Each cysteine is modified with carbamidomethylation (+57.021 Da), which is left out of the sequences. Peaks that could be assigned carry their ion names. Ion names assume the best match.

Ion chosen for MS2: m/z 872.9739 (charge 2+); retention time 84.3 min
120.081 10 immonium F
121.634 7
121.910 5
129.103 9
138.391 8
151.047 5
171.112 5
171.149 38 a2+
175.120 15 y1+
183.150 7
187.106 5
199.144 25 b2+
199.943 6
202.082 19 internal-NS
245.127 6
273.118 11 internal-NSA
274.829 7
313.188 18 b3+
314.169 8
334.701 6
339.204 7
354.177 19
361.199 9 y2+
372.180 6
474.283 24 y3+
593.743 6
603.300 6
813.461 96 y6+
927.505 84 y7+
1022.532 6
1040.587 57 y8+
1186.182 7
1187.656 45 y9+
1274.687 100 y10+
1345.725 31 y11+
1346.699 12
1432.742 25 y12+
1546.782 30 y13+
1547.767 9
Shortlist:
1) VVNSASFLNPLELWR, 0.99
Modifications: none | Molecular formula: C81H125N21O22 | Theoretical neutral mass: 1743.9308 Da | Share of listed intensity explained: 79% | Bond coverage: 11 of 14 | Taxon: Aspergillus brasiliensis | Precursor neutral mass: 1743.933 Da

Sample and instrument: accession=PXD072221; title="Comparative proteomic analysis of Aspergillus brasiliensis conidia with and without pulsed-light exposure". The sample material stems from Aspergillus brasiliensis CBS 101740. Proteins were cut into peptides with trypsin. Run on Q Exactive HF.